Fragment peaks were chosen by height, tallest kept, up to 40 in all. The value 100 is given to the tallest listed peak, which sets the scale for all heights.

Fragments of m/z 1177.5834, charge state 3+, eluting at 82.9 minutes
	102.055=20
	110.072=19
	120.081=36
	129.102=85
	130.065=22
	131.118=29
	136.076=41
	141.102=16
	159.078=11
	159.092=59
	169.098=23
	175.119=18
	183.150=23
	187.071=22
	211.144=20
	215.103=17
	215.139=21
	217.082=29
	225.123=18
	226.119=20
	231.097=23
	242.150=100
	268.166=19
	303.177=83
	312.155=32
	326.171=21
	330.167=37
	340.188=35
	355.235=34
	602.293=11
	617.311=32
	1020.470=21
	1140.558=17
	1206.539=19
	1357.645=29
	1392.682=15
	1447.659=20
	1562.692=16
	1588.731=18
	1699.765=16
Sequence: LQLYDLASGNLLETIDAHDGALWSMSLSPDQR isolated at M+1
Estimated confidence: about even
Alternatives: LQLYDLASGN(deam)LLETIDAHDGALWSMSLSPDQR - about even
The 1 Da shift has two readings: isotope or deamidation.
Explained peaks under the best match:
| m/z | ion |
|---|---|
| 242.15 | b2 |
| 303.18 | y2 |
| 159.09 | imm(W) |
| 136.08 | imm(Y) |
| 330.17 | int. TID |
| 355.24 | b3 |
| 312.16 | int. TID-H2O |
| 1020.47 | y9 |
| 102.06 | imm(E) |
| 1206.54 | y10 |
| 110.07 | imm(H) |
| 225.12 | b2-NH3 |
| 175.12 | y1 |
| 1699.77 | y15 |
| 1392.68 | y26++ |
| 602.29 | y5 |

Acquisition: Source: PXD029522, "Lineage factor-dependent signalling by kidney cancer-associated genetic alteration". In terms of species, the sample is from Homo sapiens. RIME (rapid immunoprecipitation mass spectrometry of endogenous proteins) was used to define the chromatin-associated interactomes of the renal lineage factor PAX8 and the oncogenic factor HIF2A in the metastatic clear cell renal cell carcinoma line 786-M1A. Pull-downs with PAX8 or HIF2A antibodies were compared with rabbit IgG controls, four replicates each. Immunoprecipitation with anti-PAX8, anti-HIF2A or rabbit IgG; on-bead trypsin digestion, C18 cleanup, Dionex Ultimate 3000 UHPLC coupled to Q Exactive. Sample details: material: cells; health: clear cell renal cell carcinoma; treatment: anti-PAX8 pull-down. enzyme=trypsin. For these measurements the instrument was Q Exactive and fragmentation was done by HCD.